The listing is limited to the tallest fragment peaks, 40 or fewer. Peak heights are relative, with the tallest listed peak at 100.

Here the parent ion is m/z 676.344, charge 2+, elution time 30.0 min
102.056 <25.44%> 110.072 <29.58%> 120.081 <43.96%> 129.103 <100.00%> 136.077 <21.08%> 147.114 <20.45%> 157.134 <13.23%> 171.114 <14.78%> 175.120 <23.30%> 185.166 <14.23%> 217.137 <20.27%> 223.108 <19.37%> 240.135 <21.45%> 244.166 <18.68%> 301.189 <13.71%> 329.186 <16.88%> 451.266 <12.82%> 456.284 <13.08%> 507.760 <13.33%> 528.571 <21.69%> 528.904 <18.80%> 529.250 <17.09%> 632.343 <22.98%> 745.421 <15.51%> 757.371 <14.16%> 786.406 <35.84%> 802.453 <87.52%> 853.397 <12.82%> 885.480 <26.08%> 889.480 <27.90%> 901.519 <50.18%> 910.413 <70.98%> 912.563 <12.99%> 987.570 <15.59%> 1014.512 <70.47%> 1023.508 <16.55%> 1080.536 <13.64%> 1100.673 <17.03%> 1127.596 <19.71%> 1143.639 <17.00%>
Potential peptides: {"LGTGIGEDFDLSK": "leaning, 80%", "LGTGIGEDFDISK": "doubtful, 20%"}
Leucine and isoleucine cannot be told apart here.
Labelled peaks (best match):
- 102.056: imm(E)
- 120.081: imm(F)
- 129.103: y1-H2O
- 147.114: y1
- 171.114: b2
- 244.166: a3
- 301.189: a4
- 329.186: b4
- 853.397: y7
- 910.413: y8
- 1023.508: y9
- 1080.536: y10

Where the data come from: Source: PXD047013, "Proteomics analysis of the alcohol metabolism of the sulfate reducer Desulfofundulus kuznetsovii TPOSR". This one is from Desulfofundulus sp. TPOSR. Sample details: strain: TPOSR (DSM 110707); genome: GCF_011393055.1; material: cells; treatment: lactate (20 mM) as electron donor; time: mid-exponential phase. The proteins had been digested by trypsin. The mass spectrometer used was Orbitrap Exploris 480, with HCD as the fragmentation method.